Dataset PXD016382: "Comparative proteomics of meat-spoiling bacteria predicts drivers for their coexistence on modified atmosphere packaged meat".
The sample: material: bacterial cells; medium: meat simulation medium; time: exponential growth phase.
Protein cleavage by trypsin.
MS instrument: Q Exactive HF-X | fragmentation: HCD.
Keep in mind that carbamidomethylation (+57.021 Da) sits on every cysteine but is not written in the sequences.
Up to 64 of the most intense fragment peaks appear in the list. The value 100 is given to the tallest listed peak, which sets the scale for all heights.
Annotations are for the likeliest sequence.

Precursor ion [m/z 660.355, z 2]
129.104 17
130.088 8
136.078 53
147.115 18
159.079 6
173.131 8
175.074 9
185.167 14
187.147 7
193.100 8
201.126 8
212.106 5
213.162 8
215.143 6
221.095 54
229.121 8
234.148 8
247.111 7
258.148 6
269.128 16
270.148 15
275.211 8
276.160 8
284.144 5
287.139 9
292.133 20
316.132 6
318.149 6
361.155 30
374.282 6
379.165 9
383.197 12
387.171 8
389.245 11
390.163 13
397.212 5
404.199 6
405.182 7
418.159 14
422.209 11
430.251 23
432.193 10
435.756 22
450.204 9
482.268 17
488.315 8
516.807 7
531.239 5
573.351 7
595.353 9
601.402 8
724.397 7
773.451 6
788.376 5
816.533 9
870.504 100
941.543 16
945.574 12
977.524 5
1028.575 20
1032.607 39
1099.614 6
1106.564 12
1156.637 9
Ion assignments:
870.50 y(8)
221.10 b(2)
136.08 imm Y
361.16 b(4)-H2O
435.76 y(8) 2+
292.13 b(3)
1028.58 y(10)
147.12 y(1)
129.10 y(1)-H2O
482.27 int(PGDIV)
941.54 y(9)
185.17 int(IV-CO)
383.20 int(PGDI)
422.21 a(5)
389.25 y(3)
432.19 b(5)-H2O
595.35 int(PGDIVI)
287.14 int(GASA)
379.17 b(4)
450.20 b(5)
1156.64 y(12)
201.13 int(DI-CO)
488.32 y(4)
130.09 y(1)-NH3
213.16 int(IV)
276.16 y(2)
229.12 int(DI)
601.40 y(5)
193.10 a(2)
258.15 y(2)-H2O
773.45 y(7)
1099.61 y(11)
159.08 int(AS)
Proposed peptide: YGASAPGDIVIEK, 99%
PTMs: none | Molecular formula: C59H94N14O20 | Share of listed intensity explained: 65% | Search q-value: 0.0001 | Source protein: Transketolase (tkt, A0AAW9JZU0) | Observed mass: 1318.695 Da | Residues whose order the peaks leave open: G7-D8